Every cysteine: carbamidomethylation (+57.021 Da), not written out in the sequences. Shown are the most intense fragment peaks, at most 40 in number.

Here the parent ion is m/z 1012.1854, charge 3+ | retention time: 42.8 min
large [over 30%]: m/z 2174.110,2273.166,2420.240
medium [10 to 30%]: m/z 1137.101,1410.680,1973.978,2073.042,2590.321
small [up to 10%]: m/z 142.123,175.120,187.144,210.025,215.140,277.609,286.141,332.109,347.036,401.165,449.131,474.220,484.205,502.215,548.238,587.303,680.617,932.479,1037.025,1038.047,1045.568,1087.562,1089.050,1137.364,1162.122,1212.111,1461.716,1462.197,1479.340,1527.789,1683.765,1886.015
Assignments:
- y1 +R, 175.120
- y8, 932.479
- y9 +I, 1045.568
- y17, 1973.978
- y18 +V, 2073.042
- y18^2+, 1037.025
- y19 +T, 2174.110
- y19^2+, 1087.562
- y20 +V, 2273.166
- y20^2+, 1137.101
- y21 +F, 2420.240
- y23 +GL, 2590.321
- y25^2+ +DD, 1410.680
- b2 +IT, 215.140
- b5 +DDG, 502.215
- b5-18, 484.205
- a2, 187.144
- a5, 474.220
- internal DGL, 286.141
- internal TDD, 332.109
- internal DDGL, 401.165
Putative peptide: ITDDGLFVTVVNSIERDDIPVEEGFVR, strong, 90%
Intensity explained: 87%
Backbone bonds with an ion: 11 of 26
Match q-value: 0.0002
Protein: START domain containing protein (ACA1_053400, L8H5Y9)
Protein's organism: Acanthamoeba castellanii
Precursor neutral mass: 3033.534 Da
Order not shown by the fragments: I1-T2, V11-D18, P20-V26

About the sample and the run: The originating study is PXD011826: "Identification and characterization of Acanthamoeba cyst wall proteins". The sample comes from Acanthamoeba castellanii str. Neff. Recorded for this sample: strain: Neff; material: purified mature cyst walls. Proteins were digested with trypsin.